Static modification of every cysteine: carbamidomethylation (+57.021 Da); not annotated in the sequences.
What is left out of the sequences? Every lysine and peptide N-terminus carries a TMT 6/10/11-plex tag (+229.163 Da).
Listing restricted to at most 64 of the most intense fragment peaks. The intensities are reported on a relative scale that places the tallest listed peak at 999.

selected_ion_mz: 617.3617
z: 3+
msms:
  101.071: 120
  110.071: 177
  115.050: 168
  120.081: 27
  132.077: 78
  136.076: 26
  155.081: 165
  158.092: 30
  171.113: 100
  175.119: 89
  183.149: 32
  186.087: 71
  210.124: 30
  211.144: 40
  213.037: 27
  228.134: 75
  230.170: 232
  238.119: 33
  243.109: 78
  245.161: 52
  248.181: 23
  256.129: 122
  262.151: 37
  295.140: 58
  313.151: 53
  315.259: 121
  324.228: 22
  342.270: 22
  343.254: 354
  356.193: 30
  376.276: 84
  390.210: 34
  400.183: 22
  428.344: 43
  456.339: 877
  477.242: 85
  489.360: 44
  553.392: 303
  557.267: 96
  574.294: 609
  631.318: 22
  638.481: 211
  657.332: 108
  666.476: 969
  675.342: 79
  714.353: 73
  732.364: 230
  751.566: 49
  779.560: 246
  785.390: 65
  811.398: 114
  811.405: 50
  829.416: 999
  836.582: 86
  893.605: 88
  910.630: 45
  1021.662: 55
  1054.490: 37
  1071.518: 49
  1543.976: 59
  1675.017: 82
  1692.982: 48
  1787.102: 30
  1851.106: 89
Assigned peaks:
mz,ion
101.071,Q immonium
115.050,internal-GG
155.081,internal-PG
158.092,y1-NH3
171.113,internal-LG
175.119,y1
183.149,internal-LP-CO
186.087,internal-GQ
211.144,internal-LP
228.134,internal-LGG
230.170,intact tag
238.119,internal-PGT-H2O
243.109,internal-GGQ
256.129,internal-PGT
262.151,y2
295.140,internal-PSQ-H2O
313.151,internal-PSQ
315.259,a1
324.228,internal-LPI
343.254,b1
356.193,internal-LGGQ
390.210,y3
400.183,internal-PSQS
428.344,a2
456.339,b2
477.242,y4
553.392,b3
557.267,y5-NH3
574.294,y5
638.481,a4
657.332,y6-H2O
666.476,b4
675.342,y6
714.353,y7-H2O
732.364,y7
751.566,a5
779.560,b5
811.405,y8-H2O
829.416,y8
836.582,b6
893.605,b7
1021.662,b8
1054.490,y11-NH3
1071.518,y11
Rank 1: ILPILGGQPGTPSQSR (confidence 99%)
Monoisotopic mass: 1849.0624 Da
Precursor error: +0.5 ppm
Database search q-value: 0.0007
Neutral mass: 1849.063 Da

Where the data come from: Sample from Homo sapiens. The sample: material: esophageal biopsy; multiplexed: Barrett's esophagus, paired adjacent normal and non-Barrett's control biopsies. For digestion, trypsin was used. Spectrometer: Q Exactive HF-X. Multiply charged fragments may be listed at their singly charged m/z, since the data were charge-deconvoluted.